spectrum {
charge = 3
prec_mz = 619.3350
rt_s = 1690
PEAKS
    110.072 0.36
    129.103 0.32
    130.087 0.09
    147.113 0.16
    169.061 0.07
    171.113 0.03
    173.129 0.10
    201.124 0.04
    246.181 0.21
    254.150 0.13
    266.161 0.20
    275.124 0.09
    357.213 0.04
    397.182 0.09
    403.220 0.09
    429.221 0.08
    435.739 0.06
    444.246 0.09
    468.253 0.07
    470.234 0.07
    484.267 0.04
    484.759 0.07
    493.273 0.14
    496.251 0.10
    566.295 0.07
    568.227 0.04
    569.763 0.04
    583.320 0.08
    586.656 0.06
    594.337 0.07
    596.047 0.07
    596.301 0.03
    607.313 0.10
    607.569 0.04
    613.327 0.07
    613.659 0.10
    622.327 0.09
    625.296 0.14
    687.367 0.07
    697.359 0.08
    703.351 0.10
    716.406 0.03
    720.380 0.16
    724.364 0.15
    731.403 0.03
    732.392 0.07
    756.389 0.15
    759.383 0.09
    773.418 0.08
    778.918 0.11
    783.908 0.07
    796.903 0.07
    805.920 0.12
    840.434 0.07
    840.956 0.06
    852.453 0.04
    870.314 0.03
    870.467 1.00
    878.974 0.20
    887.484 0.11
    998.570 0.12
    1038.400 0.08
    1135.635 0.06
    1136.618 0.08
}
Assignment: (+42.01)-GSLGNIHHKPGGGQVEVK (prob. 0.90)
Calculated monoisotopic mass: 1854.9700 Da; Explained intensity: 65%; Cleavages seen: 9 of 17; Source protein: Microtubule-associated protein tau (MAPT, P10636); Residues: 640-657; Observed mass: 1854.983 Da
Explained peaks: 147.113 (y1 +K), 246.181 (y2 +V), 716.406 (y7), 773.418 (y8 +G), 870.467 (y9 +P), 435.739 (y9^2), 998.570 (y10 +K), 1135.635 (y11 +H), 778.918 (y15^2), 878.974 (y17^2 +SL), 805.920 (b16^2), 129.103 (y1-H2O), 130.087 (y1-NH3), 357.213 (y3-H2O), 756.389 (y8-NH3), 852.453 (y9-H2O), 169.061 (b2-H2O), 566.295 (b6-H2O), 703.351 (b7-H2O), 484.759 (b9-H2O^2), 732.392 (b15-H2O^2), 796.903 (b16-H2O^2), 613.327 (precursor-H2O^3), 613.659 (precursor-NH3^3), 171.113 (LG internal), 173.129 (SL-CO internal), 201.124 (SL internal), 266.161 (HK internal), 275.124 (HH internal), 397.182 (PGGGQ internal), 403.220 (HHK internal), 496.251 (PGGGQV internal), 110.072 (immonium H)

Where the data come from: Species: Homo sapiens. How were the ions fragmented? By HCD.